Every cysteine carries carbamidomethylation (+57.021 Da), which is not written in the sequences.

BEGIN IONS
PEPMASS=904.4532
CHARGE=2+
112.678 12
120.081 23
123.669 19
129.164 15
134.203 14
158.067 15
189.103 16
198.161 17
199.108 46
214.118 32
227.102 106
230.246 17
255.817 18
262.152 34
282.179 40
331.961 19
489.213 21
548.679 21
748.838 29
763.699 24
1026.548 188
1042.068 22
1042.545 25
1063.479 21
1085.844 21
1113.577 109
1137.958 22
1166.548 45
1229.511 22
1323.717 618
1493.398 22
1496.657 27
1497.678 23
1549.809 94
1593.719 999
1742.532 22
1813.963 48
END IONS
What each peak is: 282.179: y2 +PR(+10), 1026.548: y8, 1113.577: y9 +S, 1323.717: y11 +PL, 1549.809: y13 +PE
Peptide matches:
  EEPEPLSPELEYIPR(+10) - favoured

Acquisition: Sample origin: Homo sapiens. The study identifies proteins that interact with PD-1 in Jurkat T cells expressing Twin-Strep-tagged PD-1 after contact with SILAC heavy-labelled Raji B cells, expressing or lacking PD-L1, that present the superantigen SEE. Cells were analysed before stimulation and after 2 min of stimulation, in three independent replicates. Recorded for this sample: strain: Jurkat T cells with heavy-labelled Raji B cells; material: PD-1-OST affinity-purified complexes from cell lysate; extract: Strep-Tactin affinity purification. Cleavage enzyme: trypsin. The instrument in this experiment was Orbitrap Fusion Lumos. The software merged each recognised isotope cluster into one peak at charge 1.